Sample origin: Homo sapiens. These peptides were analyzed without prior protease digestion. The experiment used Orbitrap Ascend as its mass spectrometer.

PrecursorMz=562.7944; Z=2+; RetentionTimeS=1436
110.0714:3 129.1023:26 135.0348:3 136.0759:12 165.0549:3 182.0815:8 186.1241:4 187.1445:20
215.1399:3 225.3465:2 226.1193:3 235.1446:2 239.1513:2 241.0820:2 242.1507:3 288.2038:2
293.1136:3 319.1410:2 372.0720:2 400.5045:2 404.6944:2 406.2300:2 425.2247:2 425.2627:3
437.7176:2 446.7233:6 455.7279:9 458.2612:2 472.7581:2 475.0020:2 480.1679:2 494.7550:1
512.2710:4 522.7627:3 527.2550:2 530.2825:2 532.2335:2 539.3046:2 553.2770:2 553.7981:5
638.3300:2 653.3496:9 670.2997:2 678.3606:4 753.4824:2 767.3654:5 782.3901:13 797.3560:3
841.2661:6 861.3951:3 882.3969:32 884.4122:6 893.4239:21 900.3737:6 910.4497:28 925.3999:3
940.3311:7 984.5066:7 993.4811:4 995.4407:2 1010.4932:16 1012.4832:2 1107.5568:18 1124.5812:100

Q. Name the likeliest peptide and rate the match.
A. TLQENNHRL (prob. 99%)

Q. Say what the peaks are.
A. 110.07 H immonium; 187.14 a2; 215.14 b2; 288.20 y2; 425.26 y3; 446.72 y7-H2O(2+); 455.73 y7(2+); 512.27 y8(2+); 539.30 y4; 653.35 y5; 782.39 y6; 893.42 y7-NH3; 910.45 y7; 993.48 b8; 1124.58 parent

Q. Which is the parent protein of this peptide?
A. Thyroid receptor-interacting protein 11 (TRIP11, Q15643), residues 1365 to 1373.

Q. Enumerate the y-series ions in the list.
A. y2, y3, y4, y5, y6, y7 and y8.

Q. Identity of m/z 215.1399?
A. The peak at m/z 215.1399 is the ion b2, which here means the first 2 residues (TL), charge 1+.

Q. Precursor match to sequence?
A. With a calculated m/z of 562.7940, the error comes to +0.7 ppm.